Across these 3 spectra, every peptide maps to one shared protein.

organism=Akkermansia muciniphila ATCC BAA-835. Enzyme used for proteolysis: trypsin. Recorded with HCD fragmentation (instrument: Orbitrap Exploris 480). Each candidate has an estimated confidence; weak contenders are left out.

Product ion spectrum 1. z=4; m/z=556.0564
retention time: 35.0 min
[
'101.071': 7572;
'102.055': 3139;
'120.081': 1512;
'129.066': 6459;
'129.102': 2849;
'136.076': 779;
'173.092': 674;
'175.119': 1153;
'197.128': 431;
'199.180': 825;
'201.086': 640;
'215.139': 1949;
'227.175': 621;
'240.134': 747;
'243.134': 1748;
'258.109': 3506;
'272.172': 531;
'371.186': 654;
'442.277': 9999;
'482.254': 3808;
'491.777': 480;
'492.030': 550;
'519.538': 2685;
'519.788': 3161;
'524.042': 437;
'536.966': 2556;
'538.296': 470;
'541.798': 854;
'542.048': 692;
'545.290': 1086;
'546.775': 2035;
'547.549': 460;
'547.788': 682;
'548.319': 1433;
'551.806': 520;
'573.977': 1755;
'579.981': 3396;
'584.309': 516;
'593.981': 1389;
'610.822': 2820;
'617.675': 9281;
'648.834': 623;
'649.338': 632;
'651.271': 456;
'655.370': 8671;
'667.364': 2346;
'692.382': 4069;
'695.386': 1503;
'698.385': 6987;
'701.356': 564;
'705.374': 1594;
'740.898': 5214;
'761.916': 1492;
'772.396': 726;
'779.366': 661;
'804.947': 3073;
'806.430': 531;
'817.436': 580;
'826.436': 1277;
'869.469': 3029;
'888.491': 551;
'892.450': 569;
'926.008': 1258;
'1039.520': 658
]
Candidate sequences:
1. GAELLEKFLKEYRSDPVAR: confident
Fragment annotation:
m/z 175.12: y1
m/z 442.28: y4
m/z 482.25: y8++
m/z 546.78: y9++
m/z 610.82: y10++
m/z 667.36: y11++
m/z 740.90: y12++
m/z 804.95: y13++
m/z 536.97: y13+++
m/z 869.47: y14++
m/z 579.98: y14+++
m/z 926.01: y15++
m/z 617.68: y15+++
m/z 655.37: y16+++
m/z 491.78: y16++++
m/z 698.39: y17+++
m/z 524.04: y17++++
m/z 541.80: y18++++
m/z 129.07: b2
m/z 258.11: b3
m/z 888.49: b8
m/z 593.98: b15+++
m/z 101.07: a2
m/z 173.09: internal AE-CO
m/z 197.13: internal PV
m/z 199.18: internal LL-CO
m/z 201.09: internal AE
m/z 215.14: internal EL-CO
m/z 227.18: internal LL
m/z 243.13: internal EL
m/z 102.06: Imm-E
m/z 120.08: Imm-F
m/z 136.08: Imm-Y
m/z 492.03: y16++++ 13C
m/z 542.05: y18++++ 13C

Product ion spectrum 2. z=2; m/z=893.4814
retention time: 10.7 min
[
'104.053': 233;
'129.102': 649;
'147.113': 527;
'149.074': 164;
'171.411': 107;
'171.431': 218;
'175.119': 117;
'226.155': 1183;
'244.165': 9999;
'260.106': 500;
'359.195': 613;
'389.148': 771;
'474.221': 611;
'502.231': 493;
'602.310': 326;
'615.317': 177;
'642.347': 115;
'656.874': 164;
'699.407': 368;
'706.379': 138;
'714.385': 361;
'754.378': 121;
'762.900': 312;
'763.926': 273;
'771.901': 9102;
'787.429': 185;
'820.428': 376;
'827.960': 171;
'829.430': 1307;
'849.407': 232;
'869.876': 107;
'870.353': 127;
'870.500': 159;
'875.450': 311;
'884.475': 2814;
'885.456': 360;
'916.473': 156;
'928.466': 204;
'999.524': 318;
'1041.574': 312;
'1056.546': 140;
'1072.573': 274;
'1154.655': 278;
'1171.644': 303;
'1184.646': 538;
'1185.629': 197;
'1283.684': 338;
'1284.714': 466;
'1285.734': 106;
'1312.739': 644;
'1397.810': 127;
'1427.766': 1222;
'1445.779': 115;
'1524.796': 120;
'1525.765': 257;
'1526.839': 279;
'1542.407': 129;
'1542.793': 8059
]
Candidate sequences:
1. MQEIIVREGKKDDPK: confident
Fragment annotation:
m/z 147.11: y1
m/z 244.17: y2
m/z 359.20: y3
m/z 474.22: y4
m/z 602.31: y5
m/z 787.43: y7
m/z 916.47: y8
m/z 1072.57: y9
m/z 1171.64: y10
m/z 1397.81: y12
m/z 699.41: y12++
m/z 1526.84: y13
m/z 763.93: y13++
m/z 827.96: y14++
m/z 260.11: b2
m/z 389.15: b3
m/z 502.23: b4
m/z 615.32: b5
m/z 714.39: b6
m/z 999.52: b8
m/z 1056.55: b9
m/z 1184.65: b10
m/z 1312.74: b11
m/z 656.87: b11++
m/z 1427.77: b12
m/z 1542.79: b13
m/z 771.90: b13++
m/z 820.43: b14++
m/z 129.10: y1-H2O
m/z 226.16: y2-H2O
m/z 1525.77: b13-NH3
m/z 762.90: b13-H2O++
m/z 884.48: precursor-H2O++
m/z 104.05: Imm-M

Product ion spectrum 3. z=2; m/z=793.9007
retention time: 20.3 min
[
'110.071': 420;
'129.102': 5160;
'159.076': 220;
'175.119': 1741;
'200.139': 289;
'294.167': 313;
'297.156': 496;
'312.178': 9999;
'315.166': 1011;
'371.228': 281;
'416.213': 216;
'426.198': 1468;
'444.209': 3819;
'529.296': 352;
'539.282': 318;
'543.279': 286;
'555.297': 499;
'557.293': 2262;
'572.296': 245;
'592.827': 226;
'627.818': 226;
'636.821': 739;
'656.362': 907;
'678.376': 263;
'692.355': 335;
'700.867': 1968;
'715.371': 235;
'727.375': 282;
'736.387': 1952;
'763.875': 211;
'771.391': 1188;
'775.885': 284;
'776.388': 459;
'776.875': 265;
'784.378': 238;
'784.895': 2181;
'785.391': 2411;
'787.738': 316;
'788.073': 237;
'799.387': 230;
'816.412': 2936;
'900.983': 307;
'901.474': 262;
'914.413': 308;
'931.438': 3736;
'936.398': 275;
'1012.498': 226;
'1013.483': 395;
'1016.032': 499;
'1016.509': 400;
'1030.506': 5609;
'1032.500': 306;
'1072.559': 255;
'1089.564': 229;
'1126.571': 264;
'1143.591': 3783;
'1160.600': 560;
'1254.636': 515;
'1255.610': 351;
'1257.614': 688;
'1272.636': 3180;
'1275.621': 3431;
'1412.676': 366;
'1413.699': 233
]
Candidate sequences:
1. DAKEIVDNFKDHR: confident
Fragment annotation:
m/z 175.12: y1
m/z 312.18: y2
m/z 555.30: y4
m/z 816.41: y6
m/z 931.44: y7
m/z 1030.51: y8
m/z 1143.59: y9
m/z 572.30: y9++
m/z 1272.64: y10
m/z 636.82: y10++
m/z 700.87: y11++
m/z 736.39: y12++
m/z 315.17: b3
m/z 444.21: b4
m/z 557.29: b5
m/z 656.36: b6
m/z 771.39: b7
m/z 1032.50: b9
m/z 1160.60: b10
m/z 1275.62: b11
m/z 1412.68: b12
m/z 294.17: y2-H2O
m/z 799.39: y6-NH3
m/z 914.41: y7-NH3
m/z 1012.50: y8-H2O
m/z 1013.48: y8-NH3
m/z 1126.57: y9-NH3
m/z 1255.61: y10-NH3
m/z 627.82: y10-H2O++
m/z 692.36: y11-NH3++
m/z 727.38: y12-H2O++
m/z 297.16: b3-H2O
m/z 426.20: b4-H2O
m/z 539.28: b5-H2O
m/z 1257.61: b11-H2O
m/z 159.08: a2
m/z 416.21: a4
m/z 529.30: a5
m/z 784.90: precursor-H2O++
m/z 785.39: precursor-NH3++
m/z 200.14: internal AK
m/z 371.23: internal KEI
m/z 110.07: Imm-H

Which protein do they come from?
Tetratricopeptide TPR_2 repeat protein (Amuc_0544, B2UP12).

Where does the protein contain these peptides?
GAELLEKFLKEYRSDPVAR (134-152), DAKEIVDNFKDHR (560-572), MQEIIVREGKKDDPK (694-708).

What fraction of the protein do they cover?
That is 47 of 1077 residues, so 4%.